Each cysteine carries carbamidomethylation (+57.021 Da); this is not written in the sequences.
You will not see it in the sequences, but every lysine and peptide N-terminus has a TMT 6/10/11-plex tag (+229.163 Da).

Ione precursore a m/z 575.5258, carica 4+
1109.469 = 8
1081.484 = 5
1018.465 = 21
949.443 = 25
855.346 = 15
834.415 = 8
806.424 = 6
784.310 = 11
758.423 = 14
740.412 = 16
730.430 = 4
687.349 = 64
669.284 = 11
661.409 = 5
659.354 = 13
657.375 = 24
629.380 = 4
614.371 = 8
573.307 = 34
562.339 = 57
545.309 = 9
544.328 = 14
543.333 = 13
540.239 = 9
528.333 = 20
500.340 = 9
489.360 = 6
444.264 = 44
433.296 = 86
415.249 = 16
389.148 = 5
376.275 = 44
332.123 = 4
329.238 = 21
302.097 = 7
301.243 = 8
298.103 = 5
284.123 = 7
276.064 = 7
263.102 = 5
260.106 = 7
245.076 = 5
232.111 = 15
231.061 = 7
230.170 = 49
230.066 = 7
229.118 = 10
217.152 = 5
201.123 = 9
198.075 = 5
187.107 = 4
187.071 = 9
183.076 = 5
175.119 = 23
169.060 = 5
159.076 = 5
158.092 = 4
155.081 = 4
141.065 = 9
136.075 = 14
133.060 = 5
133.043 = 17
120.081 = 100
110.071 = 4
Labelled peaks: {"y1": 376.28, "y2": 433.30, "y2++": 217.15, "y3": 562.34, "y4": 661.41, "b1": 329.24, "b2": 444.26, "b3": 573.31, "b4": 687.35, "b5": 834.42, "b6": 949.44, "b7": 1109.47, "y3-H2O": 544.33, "y5-H2O": 758.42, "a1": 301.24, "a3": 545.31, "a4": 659.35, "a5": 806.42, "a7": 1081.48, "internal-AD-CO": 159.08, "internal-AD": 187.07, "internal-VE-CO": 201.12, "internal-VE": 229.12, "internal-DD": 231.06, "internal-CV-CO": 232.11, "internal-DE": 245.08, "internal-CV": 260.11, "internal-FD": 263.10, "internal-DC": 276.06, "internal-ADD": 302.10, "internal-CVE": 389.15, "immonium F": 120.08, "immonium C(cam)": 133.04, "intact tag": 230.17}
Candidate peptides:
1. VDENFDCVEADDVEGK	99%
Modifications: only the fixed ones
Molecular formula: C91[13C]8H153N21[15N]2O37S
Calculated monoisotopic mass: 2298.0728 Da
Precursor error: +0.6 ppm
Share of listed intensity explained: 71%
Backbone bonds with an ion: 11 of 15
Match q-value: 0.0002
From protein: Histone acetyltransferase type B catalytic subunit (HAT1, O14929)
Residues: 95-110
Taxon: Homo sapiens
Measured neutral mass: 2298.074 Da
Stretches of unproven order: V8-D12

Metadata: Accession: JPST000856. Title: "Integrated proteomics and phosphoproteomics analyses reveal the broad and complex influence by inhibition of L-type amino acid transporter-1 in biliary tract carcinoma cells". The origin of the sample is Homo sapiens. Peptides were generated by digestion with trypsin. The spectra were recorded on Q Exactive.